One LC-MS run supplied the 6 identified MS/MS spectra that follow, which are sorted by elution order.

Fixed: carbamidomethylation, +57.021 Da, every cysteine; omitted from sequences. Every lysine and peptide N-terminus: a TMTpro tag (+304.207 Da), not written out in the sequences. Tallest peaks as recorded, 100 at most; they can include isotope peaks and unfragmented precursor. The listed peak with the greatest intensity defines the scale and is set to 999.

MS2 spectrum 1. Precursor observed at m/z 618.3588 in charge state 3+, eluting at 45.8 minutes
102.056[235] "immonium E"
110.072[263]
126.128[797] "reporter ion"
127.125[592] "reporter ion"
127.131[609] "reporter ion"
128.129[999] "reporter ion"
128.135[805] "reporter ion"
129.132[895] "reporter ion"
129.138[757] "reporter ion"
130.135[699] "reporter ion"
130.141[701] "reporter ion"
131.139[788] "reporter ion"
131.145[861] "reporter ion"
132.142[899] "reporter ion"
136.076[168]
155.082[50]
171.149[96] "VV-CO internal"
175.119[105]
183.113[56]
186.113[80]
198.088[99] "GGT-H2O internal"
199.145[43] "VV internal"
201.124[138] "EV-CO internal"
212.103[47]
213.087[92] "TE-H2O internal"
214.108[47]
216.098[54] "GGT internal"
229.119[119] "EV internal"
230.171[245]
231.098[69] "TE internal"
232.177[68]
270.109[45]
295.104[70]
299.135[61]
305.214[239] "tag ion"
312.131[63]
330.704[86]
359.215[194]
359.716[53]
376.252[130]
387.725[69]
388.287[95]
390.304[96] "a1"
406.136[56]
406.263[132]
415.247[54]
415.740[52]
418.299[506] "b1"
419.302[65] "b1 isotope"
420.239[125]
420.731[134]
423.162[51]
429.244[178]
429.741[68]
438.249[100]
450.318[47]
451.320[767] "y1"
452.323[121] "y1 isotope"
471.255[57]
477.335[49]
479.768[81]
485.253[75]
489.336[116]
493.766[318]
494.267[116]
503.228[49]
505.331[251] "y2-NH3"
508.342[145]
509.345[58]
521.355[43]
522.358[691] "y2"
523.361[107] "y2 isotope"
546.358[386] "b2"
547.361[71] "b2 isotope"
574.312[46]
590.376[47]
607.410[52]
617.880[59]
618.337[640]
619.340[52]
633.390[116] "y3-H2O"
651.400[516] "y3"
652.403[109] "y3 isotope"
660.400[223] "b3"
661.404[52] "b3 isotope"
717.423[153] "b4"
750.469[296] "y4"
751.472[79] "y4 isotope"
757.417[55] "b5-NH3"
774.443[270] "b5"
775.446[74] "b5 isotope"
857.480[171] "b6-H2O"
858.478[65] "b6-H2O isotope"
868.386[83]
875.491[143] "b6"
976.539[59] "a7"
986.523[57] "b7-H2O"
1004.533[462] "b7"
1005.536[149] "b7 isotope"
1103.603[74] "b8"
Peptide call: IQNGGTEVVEAK, 99%
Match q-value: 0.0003

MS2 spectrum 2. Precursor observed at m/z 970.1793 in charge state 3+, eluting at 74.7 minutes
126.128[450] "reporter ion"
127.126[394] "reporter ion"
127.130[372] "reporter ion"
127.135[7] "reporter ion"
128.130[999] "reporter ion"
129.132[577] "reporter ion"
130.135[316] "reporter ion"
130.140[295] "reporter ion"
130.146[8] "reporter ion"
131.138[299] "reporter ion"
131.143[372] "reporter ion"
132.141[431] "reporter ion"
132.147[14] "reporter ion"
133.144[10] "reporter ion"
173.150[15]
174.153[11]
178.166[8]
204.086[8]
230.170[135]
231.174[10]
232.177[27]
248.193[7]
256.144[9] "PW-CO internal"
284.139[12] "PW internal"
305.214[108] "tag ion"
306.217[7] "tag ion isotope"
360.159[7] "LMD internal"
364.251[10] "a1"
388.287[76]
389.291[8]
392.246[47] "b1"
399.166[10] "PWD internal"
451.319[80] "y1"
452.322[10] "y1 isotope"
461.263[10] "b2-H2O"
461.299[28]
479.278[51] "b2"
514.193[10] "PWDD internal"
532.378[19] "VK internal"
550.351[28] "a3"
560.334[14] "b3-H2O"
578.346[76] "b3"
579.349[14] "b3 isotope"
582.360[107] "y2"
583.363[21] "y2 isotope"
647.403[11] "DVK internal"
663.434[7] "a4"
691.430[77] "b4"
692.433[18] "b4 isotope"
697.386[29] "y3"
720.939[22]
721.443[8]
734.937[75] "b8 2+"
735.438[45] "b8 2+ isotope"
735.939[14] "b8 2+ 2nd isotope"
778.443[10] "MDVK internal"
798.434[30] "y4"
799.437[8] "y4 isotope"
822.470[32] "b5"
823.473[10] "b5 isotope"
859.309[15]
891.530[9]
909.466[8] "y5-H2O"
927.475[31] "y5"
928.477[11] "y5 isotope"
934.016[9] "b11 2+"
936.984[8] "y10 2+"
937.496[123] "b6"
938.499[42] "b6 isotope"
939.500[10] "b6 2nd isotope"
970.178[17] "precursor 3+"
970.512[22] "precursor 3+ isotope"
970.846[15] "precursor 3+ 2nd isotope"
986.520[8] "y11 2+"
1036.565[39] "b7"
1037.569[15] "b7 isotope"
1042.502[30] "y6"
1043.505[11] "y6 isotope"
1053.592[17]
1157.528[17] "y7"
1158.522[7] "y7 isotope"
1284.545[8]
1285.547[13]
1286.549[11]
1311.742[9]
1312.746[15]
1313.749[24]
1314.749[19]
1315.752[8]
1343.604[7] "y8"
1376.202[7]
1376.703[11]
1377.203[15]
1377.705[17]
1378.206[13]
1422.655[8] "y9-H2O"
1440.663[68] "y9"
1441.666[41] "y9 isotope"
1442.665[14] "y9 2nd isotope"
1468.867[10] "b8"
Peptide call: SSVLMDVKPWDDETDMK, 99%
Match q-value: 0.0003

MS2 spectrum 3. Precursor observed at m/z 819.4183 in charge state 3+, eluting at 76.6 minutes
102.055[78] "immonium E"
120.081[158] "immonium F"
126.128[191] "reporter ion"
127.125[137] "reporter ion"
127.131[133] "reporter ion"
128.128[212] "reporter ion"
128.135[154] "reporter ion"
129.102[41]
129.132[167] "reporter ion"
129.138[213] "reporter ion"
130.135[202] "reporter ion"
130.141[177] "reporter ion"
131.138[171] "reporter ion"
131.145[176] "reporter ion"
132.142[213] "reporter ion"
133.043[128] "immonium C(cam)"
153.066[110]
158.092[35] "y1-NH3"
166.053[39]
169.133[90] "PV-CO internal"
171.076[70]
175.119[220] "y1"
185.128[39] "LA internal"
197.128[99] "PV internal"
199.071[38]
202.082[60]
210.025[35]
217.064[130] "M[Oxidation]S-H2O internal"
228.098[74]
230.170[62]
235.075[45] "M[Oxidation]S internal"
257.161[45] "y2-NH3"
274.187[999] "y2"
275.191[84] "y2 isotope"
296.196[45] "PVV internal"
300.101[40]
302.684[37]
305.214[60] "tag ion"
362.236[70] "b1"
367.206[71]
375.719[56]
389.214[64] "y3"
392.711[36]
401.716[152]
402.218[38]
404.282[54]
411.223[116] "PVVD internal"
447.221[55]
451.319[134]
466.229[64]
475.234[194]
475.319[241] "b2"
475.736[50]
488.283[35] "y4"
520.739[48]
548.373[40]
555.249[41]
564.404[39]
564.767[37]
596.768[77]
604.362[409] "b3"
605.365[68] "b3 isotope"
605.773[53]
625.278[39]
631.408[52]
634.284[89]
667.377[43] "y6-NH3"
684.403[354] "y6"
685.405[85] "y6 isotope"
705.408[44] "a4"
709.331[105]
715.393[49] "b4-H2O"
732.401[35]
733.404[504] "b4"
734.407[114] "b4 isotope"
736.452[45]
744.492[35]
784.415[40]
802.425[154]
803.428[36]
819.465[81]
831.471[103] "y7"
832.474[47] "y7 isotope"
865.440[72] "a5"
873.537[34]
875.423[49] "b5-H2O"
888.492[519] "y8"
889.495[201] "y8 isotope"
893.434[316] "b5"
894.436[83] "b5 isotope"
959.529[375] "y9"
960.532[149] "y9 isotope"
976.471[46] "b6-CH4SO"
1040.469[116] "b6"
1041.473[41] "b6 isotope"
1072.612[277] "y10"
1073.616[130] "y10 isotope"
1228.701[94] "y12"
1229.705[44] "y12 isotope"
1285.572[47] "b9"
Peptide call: GLEECM[Oxidation]STGVLAGFPVVDVR, 99%
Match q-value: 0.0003

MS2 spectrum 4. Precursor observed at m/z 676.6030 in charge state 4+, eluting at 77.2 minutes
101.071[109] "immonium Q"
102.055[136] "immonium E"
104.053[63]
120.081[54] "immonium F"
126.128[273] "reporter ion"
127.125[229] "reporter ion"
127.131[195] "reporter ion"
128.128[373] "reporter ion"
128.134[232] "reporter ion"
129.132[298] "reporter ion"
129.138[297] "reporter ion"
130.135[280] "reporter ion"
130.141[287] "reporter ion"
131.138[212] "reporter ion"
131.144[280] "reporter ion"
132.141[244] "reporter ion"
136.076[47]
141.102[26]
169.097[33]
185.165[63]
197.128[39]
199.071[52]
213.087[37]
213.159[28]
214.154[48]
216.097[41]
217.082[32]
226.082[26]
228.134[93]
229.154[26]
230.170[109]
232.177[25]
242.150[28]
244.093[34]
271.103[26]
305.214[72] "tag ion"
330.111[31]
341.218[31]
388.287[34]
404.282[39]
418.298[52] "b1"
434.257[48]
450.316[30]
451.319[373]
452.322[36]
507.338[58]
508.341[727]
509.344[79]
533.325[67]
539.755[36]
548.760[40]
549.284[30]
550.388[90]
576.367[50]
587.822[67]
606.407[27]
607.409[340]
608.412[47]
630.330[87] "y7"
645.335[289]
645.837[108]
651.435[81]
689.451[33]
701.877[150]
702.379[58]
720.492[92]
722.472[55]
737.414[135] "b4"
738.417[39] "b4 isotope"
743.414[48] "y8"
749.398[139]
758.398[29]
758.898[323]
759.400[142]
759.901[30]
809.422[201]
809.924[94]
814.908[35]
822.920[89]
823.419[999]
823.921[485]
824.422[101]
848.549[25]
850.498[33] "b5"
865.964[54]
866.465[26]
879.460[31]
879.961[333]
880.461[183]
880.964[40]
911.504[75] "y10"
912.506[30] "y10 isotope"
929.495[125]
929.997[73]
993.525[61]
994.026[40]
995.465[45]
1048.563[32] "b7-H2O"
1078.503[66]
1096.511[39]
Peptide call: LGFDLESVASQEPDPALGNGGLGR, 90%
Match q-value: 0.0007

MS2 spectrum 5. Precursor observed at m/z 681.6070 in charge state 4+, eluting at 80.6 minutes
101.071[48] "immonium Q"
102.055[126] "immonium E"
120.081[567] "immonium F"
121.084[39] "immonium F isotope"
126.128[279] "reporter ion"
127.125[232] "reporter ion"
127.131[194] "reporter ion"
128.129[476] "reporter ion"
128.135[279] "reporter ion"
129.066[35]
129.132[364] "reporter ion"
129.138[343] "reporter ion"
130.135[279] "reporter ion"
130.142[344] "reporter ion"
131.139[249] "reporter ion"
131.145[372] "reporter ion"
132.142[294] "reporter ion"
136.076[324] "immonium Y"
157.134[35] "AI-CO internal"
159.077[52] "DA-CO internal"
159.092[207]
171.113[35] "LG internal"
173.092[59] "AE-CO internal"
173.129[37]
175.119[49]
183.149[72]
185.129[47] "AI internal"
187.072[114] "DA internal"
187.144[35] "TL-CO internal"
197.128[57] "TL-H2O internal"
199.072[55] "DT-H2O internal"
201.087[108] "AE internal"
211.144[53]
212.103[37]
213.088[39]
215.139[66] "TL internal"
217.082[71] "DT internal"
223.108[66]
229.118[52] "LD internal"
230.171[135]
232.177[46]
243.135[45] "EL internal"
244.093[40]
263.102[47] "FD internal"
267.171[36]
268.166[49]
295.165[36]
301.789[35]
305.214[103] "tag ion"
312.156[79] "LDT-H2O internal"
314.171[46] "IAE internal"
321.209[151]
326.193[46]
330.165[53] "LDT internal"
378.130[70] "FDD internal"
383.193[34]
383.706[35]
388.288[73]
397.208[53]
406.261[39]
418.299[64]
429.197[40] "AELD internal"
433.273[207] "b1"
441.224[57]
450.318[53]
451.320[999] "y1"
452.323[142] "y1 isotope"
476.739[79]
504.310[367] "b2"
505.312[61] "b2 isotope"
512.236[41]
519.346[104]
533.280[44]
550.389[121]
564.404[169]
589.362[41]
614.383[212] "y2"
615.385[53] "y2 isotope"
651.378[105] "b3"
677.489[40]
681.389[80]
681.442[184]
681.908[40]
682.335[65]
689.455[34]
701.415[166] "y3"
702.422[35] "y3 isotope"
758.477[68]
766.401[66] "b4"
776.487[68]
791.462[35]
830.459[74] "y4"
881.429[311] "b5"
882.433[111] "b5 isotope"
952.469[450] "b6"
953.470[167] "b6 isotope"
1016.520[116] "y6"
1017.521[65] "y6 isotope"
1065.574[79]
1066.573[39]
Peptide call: QAFDDAIAELDTLGEESYK, 99%
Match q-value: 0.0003

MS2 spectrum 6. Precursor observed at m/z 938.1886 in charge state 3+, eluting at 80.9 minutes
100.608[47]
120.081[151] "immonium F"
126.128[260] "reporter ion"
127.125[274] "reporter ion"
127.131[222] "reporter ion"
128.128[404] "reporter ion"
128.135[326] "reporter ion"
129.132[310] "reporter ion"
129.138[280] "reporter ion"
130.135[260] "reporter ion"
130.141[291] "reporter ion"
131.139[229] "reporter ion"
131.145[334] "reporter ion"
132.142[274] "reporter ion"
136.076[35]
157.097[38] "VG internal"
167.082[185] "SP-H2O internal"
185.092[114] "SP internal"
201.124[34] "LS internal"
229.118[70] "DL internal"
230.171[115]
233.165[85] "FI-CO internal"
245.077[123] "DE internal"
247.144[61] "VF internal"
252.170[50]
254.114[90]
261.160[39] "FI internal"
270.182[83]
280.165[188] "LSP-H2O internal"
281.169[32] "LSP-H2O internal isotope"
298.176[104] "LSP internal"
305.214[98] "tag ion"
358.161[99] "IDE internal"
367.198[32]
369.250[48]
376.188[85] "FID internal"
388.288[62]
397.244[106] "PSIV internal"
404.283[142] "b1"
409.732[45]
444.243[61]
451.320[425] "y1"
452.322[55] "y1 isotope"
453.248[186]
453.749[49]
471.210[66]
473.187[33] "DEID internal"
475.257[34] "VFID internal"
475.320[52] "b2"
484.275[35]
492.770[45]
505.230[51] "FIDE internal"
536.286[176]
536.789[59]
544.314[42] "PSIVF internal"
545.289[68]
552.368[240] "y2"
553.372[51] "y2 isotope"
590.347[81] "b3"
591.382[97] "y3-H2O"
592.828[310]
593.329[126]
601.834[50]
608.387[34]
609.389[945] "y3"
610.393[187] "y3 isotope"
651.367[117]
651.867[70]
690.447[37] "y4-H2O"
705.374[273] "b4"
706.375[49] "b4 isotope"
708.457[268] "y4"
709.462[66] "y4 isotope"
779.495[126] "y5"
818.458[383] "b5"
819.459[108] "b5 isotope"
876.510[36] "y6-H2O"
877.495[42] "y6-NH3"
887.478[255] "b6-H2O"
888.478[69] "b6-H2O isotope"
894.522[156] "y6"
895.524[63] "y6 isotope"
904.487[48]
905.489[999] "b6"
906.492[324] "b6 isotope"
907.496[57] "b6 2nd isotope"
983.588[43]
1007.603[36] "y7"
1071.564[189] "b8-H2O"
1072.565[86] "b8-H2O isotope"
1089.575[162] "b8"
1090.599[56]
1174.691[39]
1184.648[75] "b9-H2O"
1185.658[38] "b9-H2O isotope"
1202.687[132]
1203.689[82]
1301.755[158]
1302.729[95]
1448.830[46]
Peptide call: VADDLSPSIVFIDEIDAVGTK, 99%
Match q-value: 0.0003

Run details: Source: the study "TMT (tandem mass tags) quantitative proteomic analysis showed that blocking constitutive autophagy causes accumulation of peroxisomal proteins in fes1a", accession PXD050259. The analysed material came from Arabidopsis thaliana. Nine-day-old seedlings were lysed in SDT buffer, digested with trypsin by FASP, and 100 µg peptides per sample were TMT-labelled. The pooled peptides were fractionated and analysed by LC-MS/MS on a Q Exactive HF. Sample details: material: seedlings; medium: MS solid medium. Protease for the digest: trypsin. Instrument: Q Exactive HF (fragmentation by HCD).